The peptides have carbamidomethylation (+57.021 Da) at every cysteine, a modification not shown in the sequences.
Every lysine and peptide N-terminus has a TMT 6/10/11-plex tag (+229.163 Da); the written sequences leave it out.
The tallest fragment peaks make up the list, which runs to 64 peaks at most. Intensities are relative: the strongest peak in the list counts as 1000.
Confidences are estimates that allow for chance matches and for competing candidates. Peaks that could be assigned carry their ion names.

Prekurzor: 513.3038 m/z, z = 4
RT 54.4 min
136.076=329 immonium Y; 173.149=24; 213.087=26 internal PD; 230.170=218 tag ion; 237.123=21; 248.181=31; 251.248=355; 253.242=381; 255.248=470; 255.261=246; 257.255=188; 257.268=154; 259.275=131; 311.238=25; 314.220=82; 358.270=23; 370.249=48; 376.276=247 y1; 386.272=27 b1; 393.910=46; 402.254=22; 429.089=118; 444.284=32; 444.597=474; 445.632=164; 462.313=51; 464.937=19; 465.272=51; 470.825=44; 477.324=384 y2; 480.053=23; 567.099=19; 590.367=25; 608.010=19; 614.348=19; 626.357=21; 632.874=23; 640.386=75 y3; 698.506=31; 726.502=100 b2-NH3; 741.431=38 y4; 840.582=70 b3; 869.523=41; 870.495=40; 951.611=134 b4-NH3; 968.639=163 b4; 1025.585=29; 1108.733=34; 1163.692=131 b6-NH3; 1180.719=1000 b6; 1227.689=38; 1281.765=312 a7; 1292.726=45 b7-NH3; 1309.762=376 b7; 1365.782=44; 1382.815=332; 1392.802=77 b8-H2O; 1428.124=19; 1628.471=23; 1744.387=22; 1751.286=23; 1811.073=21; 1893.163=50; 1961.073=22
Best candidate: RKPQPDETYTK (firm)
Elemental formula: C83[13C]12H155N20[15N]3O26
Share of listed intensity explained: 48%
Cleavages seen: 8 of 10
Protein: Glutathione S-transferase (A0A3Q2GP25)
Neutral mass: 2049.186 Da
Stretches of unproven order: K2-P3, P5-D6

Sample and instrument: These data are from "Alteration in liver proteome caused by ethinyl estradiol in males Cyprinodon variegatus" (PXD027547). Origin (species): Cyprinodon variegatus. The study asks how the synthetic estrogen ethinyl estradiol changes the liver proteome of adult male sheepshead minnow. Fish were exposed to 100 ng/L ethinyl estradiol or a DMSO solvent control for 7 days. Five pools per treatment, each of three fish, were labelled in one TMT10-plex set and split into 8 fractions. Experimental condition: run type: fraction series; material: liver; sex: male; TMT mix: 5 ethinyl estradiol 100 ng/L pools and 5 solvent control (DMSO) pools; time: 7 days exposure. Digestion was done with trypsin. The data come from LTQ Orbitrap Elite.